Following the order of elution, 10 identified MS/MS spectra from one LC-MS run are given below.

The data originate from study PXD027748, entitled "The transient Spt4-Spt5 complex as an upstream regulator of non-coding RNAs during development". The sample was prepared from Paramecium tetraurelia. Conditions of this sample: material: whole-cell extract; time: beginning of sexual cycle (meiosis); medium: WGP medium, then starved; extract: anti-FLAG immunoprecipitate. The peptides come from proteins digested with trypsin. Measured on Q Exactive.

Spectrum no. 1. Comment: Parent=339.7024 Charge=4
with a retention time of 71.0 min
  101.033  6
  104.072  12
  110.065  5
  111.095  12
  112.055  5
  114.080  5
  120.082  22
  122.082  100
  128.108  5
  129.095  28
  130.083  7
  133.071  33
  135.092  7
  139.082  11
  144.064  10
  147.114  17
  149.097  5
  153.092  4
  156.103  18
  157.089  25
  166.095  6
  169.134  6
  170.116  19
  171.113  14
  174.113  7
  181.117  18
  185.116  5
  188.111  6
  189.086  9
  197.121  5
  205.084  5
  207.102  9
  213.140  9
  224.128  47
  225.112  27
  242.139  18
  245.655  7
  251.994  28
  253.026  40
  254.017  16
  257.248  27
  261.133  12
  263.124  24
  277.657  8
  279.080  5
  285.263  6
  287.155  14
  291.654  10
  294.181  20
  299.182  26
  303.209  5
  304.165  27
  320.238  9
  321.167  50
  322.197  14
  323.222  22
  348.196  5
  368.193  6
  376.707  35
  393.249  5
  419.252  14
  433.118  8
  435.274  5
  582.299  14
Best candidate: KAGSTHLGLPVFK with an M+1 precursor - almost certain
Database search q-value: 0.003; Neutral mass: 1354.780 Da (M+1 peak)
Ions assigned: 147.11 -> y_1 | 294.18 -> y_2 | 393.25 -> y_3 | 245.66 -> y_4 2+ | 582.30 -> b_6 | 291.65 -> b_6 2+ | 348.20 -> b_7 2+ | 376.71 -> b_8 2+ | 139.08 -> y_2-NH3 2+ | 322.20 -> y_6-NH3 2+ | 368.19 -> b_8-NH3 2+ | 120.08 -> F immonium

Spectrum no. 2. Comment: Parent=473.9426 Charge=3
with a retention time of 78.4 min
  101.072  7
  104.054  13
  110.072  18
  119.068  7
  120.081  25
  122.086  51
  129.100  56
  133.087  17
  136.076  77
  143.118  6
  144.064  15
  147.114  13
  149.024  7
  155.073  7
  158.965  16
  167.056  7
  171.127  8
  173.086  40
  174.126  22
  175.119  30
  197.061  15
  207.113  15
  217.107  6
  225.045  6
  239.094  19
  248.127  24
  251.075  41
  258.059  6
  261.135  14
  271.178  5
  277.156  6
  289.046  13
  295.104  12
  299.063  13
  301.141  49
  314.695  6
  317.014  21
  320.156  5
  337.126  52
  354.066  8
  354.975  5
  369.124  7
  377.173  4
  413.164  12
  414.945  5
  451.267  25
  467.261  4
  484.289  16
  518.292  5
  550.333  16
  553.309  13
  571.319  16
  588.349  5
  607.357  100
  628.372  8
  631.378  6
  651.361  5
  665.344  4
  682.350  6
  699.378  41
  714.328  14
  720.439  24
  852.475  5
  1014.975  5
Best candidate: KGLNASQIGVYLR with an M+1 precursor - almost certain
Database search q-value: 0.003; Neutral mass: 1418.806 Da (M+1 peak)
Ions assigned: 175.12 -> y_1 | 451.27 -> y_3 | 550.33 -> y_4 | 607.36 -> y_5 | 720.44 -> y_6 | 484.29 -> b_5 | 571.32 -> b_6 | 699.38 -> b_7 | 271.18 -> y_2-NH3 | 467.26 -> b_5-NH3 | 553.31 -> b_6-H2O | 277.16 -> b_6-H2O 2+ | 682.35 -> b_7-NH3 | 101.07 -> Q immonium | 136.08 -> Y immonium

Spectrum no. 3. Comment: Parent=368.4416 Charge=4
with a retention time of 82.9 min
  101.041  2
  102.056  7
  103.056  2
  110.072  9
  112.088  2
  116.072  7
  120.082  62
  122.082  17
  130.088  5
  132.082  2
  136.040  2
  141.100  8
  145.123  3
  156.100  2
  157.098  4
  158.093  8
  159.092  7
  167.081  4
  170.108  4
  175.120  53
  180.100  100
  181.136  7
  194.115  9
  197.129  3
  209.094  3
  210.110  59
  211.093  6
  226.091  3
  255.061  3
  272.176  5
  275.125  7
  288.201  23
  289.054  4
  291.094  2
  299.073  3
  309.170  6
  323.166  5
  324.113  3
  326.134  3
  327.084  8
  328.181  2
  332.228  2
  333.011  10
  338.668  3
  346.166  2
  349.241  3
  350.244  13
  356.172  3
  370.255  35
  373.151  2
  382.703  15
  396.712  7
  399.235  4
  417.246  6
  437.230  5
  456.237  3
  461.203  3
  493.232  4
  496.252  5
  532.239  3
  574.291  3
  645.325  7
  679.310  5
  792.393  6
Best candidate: IWHHAFFNELR with an M+1 precursor - almost certain
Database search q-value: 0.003; Neutral mass: 1469.737 Da (M+1 peak)
Ions assigned: 175.12 -> y_1 | 288.20 -> y_2 | 417.25 -> y_3 | 437.23 -> b_3 | 574.29 -> b_4 | 645.33 -> b_5 | 323.17 -> b_5 2+ | 792.39 -> b_6 | 158.09 -> y_1-NH3 | 399.24 -> y_3-H2O | 210.11 -> b_3-H2O 2+ | 272.18 -> a_2 | 275.13 -> internal HH | 356.17 -> internal HAF | 461.20 -> internal WHH | 493.23 -> internal HHAF | 532.24 -> internal WHHA | 102.06 -> E immonium | 110.07 -> H immonium | 112.09 -> R-NH3 immonium | 120.08 -> F immonium | 159.09 -> W immonium

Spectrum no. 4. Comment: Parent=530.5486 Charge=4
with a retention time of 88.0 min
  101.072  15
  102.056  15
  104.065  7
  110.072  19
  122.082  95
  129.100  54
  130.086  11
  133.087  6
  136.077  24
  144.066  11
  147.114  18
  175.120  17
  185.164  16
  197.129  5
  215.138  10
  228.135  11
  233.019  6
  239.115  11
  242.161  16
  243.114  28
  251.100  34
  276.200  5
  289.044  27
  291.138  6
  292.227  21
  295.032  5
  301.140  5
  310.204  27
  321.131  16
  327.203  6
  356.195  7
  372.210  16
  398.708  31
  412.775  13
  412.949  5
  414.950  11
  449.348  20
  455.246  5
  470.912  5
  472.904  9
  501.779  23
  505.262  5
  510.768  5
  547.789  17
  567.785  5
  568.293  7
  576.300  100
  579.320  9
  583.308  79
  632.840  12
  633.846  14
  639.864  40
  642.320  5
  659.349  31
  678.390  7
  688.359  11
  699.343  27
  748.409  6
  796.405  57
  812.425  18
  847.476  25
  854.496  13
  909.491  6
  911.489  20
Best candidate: LKLQLEELGGQIHQNIER with an M+1 precursor - highly likely
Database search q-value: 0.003; Neutral mass: 2118.165 Da (M+1 peak)
Ions assigned: 175.12 -> y_1 | 659.35 -> y_5 | 796.41 -> y_6 | 398.71 -> y_6 2+ | 909.49 -> y_7 | 455.25 -> y_7 2+ | 547.79 -> y_9 2+ | 576.30 -> y_10 2+ | 632.84 -> y_11 2+ | 854.50 -> b_7 | 642.32 -> y_5-NH3 | 510.77 -> y_8-NH3 2+ | 567.79 -> y_10-NH3 2+ | 688.36 -> y_12-H2O 2+ | 228.14 -> internal LGG | 356.20 -> internal QNI | 101.07 -> Q immonium | 102.06 -> E immonium | 110.07 -> H immonium

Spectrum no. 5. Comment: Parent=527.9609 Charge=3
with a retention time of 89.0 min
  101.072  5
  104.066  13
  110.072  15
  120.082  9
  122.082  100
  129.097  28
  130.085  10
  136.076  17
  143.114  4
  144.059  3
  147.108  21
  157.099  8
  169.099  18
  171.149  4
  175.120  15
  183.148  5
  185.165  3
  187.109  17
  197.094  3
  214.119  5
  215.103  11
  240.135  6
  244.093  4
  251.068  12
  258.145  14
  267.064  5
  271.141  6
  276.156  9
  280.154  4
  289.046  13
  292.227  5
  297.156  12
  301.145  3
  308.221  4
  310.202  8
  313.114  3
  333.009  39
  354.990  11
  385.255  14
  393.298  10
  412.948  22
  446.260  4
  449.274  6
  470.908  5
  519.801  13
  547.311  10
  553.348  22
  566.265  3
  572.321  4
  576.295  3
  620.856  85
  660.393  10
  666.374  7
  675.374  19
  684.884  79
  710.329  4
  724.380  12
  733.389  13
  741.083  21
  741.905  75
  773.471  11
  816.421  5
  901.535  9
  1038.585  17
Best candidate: VDQSLHQLLTGIEK with an M+1 precursor - almost certain
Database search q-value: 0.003; Neutral mass: 1580.861 Da (M+1 peak)
Ions assigned: 276.16 -> y_2 | 446.26 -> y_4 | 547.31 -> y_5 | 660.39 -> y_6 | 773.47 -> y_7 | 901.54 -> y_8 | 1038.59 -> y_9 | 519.80 -> y_9 2+ | 215.10 -> b_2 | 130.09 -> y_1-NH3 | 258.15 -> y_2-H2O | 675.37 -> y_12-NH3 2+ | 197.09 -> b_2-H2O | 187.11 -> a_2 | 101.07 -> Q immonium | 110.07 -> H immonium

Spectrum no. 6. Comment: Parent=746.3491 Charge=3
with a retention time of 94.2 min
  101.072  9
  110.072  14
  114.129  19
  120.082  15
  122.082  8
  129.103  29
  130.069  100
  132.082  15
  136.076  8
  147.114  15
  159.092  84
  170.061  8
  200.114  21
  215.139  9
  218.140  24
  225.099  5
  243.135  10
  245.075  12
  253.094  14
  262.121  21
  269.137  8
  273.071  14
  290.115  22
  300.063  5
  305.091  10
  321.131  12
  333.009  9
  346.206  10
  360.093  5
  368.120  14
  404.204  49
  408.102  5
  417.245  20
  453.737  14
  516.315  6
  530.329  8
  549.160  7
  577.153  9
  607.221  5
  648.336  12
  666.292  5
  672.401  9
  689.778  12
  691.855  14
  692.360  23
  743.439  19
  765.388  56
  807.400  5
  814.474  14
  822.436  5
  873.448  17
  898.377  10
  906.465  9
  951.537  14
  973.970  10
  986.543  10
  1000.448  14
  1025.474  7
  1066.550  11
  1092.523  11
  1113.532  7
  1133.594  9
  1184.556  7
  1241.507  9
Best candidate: WCSCNIFSTQDHAAAAIAQAK with an M+1 precursor - almost certain
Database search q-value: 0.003; Neutral mass: 2236.025 Da (M+1 peak)
Ions assigned: 147.11 -> y_1 | 346.21 -> y_3 | 417.25 -> y_4 | 530.33 -> y_5 | 672.40 -> y_7 | 743.44 -> y_8 | 814.47 -> y_9 | 951.54 -> y_10 | 1066.55 -> y_11 | 648.34 -> y_13 2+ | 691.86 -> y_14 2+ | 765.39 -> y_15 2+ | 973.97 -> y_19 2+ | 1025.47 -> y_20 2+ | 129.10 -> y_1-H2O | 577.15 -> b_5-NH3 | 305.09 -> internal SCN | 408.10 -> internal CSCN | 101.07 -> Q immonium | 110.07 -> H immonium | 120.08 -> F immonium | 159.09 -> W immonium | 692.36 -> y_14 2+ isotope

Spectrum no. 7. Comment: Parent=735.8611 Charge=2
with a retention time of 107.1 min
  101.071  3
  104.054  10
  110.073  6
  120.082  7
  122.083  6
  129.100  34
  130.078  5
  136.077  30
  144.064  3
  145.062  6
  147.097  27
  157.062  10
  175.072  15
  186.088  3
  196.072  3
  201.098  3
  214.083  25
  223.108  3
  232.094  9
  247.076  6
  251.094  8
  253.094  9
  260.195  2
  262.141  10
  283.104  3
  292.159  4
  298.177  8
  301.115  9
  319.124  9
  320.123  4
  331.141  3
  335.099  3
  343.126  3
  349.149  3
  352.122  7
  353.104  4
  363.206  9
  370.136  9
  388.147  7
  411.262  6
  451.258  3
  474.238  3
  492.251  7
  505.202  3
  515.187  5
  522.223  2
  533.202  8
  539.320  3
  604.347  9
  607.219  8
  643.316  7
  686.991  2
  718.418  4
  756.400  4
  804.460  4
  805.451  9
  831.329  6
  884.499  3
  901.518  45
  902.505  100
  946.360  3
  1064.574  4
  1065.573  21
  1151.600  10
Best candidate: SSGSSYPSLLQ[Deamidated]CLK - almost certain
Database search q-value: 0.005; Neutral mass: 1469.708 Da
Ions assigned: 260.20 -> y_2 | 363.21 -> y_3 | 492.25 -> y_4 | 718.42 -> y_6 | 805.45 -> y_7 | 902.51 -> y_8 | 1065.57 -> y_9 | 175.07 -> b_2 | 232.09 -> b_3 | 319.12 -> b_4 | 474.24 -> y_4-H2O | 884.50 -> y_8-H2O | 157.06 -> b_2-H2O | 214.08 -> b_3-H2O | 301.12 -> b_4-H2O | 388.15 -> b_5-H2O | 145.06 -> internal SG | 298.18 -> internal PSL | 411.26 -> internal PSLL | 643.32 -> internal PSLLQ[Deamidated]C | 136.08 -> Y immonium

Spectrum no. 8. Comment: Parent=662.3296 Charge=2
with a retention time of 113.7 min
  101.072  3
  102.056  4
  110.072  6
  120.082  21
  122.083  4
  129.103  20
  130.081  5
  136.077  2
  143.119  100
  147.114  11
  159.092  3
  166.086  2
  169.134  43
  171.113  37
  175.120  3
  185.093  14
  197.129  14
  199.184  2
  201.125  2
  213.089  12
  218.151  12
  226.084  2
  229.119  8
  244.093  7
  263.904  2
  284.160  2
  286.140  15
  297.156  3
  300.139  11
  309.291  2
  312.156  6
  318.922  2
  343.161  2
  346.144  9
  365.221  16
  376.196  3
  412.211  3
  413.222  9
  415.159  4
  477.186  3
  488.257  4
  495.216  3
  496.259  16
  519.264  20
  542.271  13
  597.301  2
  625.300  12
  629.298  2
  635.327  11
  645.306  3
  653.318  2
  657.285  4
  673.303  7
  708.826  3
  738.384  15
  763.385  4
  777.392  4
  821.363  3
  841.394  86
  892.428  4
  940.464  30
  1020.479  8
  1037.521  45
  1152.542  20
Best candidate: GIDPVCLEMFAK with an M+1 precursor - almost certain
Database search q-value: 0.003; Neutral mass: 1322.645 Da (M+1 peak)
Ions assigned: 147.11 -> y_1 | 218.15 -> y_2 | 365.22 -> y_3 | 496.26 -> y_4 | 625.30 -> y_5 | 738.38 -> y_6 | 841.39 -> y_7 | 940.46 -> y_8 | 1037.52 -> y_9 | 519.26 -> y_9 2+ | 1152.54 -> y_10 | 171.11 -> b_2 | 286.14 -> b_3 | 129.10 -> y_1-H2O | 201.13 -> y_2-NH3 | 1020.48 -> y_9-NH3 | 143.12 -> a_2 | 653.32 -> precursor-NH3 2+ | 169.13 -> internal PV-CO | 185.09 -> internal DP-CO | 197.13 -> internal PV | 213.09 -> internal DP | 229.12 -> internal ID | 300.14 -> internal PVC | 312.16 -> internal DPV | 346.14 -> internal CLE | 413.22 -> internal PVCL | 477.19 -> internal CLEM | 673.30 -> internal PVCLEM | 102.06 -> E immonium | 120.08 -> F immonium

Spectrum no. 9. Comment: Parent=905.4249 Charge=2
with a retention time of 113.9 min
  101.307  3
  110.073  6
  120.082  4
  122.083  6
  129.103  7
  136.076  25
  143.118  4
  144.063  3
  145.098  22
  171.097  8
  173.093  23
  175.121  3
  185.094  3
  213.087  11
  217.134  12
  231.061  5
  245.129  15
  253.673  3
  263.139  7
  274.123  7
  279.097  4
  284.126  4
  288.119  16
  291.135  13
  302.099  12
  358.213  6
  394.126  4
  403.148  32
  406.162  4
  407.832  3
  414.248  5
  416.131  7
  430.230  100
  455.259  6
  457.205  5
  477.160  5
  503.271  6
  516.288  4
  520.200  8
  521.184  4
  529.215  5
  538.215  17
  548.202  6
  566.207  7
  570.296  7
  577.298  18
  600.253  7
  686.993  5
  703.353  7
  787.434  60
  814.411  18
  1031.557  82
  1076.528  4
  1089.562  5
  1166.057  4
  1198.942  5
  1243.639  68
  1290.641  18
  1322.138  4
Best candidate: TADDYPDPFPLFPGEK with an M+1 precursor - almost certain
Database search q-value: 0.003; Neutral mass: 1808.835 Da (M+1 peak)
Ions assigned: 430.23 -> y_4 | 577.30 -> y_5 | 787.43 -> y_7 | 1031.56 -> y_9 | 516.29 -> y_9 2+ | 1243.64 -> y_11 | 173.09 -> b_2 | 288.12 -> b_3 | 403.15 -> b_4 | 566.21 -> b_5 | 129.10 -> y_1-H2O | 548.20 -> b_5-H2O | 145.10 -> a_2 | 538.22 -> a_5 | 185.09 -> internal PD-CO | 213.09 -> internal PD | 217.13 -> internal PF-CO | 231.06 -> internal DD | 245.13 -> internal PF | 279.10 -> internal DY | 284.13 -> internal PGE | 302.10 -> internal ADD | 358.21 -> internal FPL | 394.13 -> internal DDY | 120.08 -> F immonium | 136.08 -> Y immonium

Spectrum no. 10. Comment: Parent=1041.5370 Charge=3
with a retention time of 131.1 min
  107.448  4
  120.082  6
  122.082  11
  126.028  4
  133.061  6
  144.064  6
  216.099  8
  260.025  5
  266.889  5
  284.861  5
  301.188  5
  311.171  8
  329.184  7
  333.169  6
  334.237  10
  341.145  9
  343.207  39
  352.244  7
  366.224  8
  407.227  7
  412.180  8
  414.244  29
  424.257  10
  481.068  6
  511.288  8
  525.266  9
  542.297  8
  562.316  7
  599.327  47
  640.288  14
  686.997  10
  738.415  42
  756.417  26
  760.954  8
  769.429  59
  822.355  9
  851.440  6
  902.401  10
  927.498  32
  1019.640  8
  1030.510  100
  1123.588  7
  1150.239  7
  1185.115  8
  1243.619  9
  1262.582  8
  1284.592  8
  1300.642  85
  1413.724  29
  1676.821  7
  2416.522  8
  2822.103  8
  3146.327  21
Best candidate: GALSQVSIPQDAIDEAILGNVCSAGIGQAPAR with an M+1 precursor - highly likely
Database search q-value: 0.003; Neutral mass: 3121.589 Da (M+1 peak)
Ions assigned: 343.21 -> y_3 | 414.24 -> y_4 | 542.30 -> y_5 | 599.33 -> y_6 | 769.43 -> y_8 | 927.50 -> y_10 | 1030.51 -> y_11 | 1243.62 -> y_13 | 1300.64 -> y_14 | 1413.72 -> y_15 | 329.18 -> b_4 | 756.42 -> b_8 | 311.17 -> b_4-H2O | 738.42 -> b_8-H2O | 301.19 -> a_4 | 216.10 -> internal SQ | 341.15 -> internal PQD | 412.18 -> internal PQDA | 525.27 -> internal PQDAI | 640.29 -> internal PQDAID